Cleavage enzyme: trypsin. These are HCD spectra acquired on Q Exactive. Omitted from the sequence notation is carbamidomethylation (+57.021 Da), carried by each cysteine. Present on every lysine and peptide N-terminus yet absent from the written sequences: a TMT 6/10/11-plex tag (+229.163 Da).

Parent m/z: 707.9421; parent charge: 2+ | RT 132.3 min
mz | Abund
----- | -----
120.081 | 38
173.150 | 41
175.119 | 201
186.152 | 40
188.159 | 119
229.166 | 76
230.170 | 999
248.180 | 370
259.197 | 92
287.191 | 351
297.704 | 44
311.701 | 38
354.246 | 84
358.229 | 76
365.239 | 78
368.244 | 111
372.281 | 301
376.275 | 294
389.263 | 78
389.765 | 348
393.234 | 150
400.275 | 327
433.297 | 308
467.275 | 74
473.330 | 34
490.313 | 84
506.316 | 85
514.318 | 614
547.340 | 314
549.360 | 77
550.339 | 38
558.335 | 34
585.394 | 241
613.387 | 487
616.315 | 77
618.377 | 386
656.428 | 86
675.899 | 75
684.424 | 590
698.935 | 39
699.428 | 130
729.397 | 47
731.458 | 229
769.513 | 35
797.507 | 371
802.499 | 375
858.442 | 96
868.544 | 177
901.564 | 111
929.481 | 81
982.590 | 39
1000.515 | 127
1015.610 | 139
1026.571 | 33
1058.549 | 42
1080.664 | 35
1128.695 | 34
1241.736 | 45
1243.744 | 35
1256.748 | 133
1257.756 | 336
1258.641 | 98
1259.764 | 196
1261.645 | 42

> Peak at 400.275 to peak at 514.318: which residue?
The separation is 114.043, consistent with asparagine (N) at residue mass 114.043.

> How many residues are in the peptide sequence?
Length: 10 residues.

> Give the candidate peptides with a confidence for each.
GINVALANGK
Certainty: confident
Alternative assignments: nothing close

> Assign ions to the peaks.
230.17 -> intact tag, 259.20 -> a1, 287.19 -> b1, 372.28 -> a2, 376.28 -> y1, 400.28 -> b2, 433.30 -> y2, 514.32 -> b3, 547.34 -> y3, 585.39 -> a4, 613.39 -> b4, 618.38 -> y4, 656.43 -> a5, 684.42 -> b5, 698.94 -> precursor-18^2, 699.43 -> precursor-17^2, 731.46 -> y5, 769.51 -> a6, 797.51 -> b6, 802.50 -> y6, 868.54 -> b7, 901.56 -> y7, 982.59 -> b8, 1015.61 -> y8, 1128.70 -> y9
Probably mixed in: QEELEAALQR (2+), giving 175.12 -> y1, 558.34 -> y5, 616.32 -> b3, 729.40 -> b4, 858.44 -> b5, 929.48 -> b6, 1000.52 -> b7, 1058.55 -> y9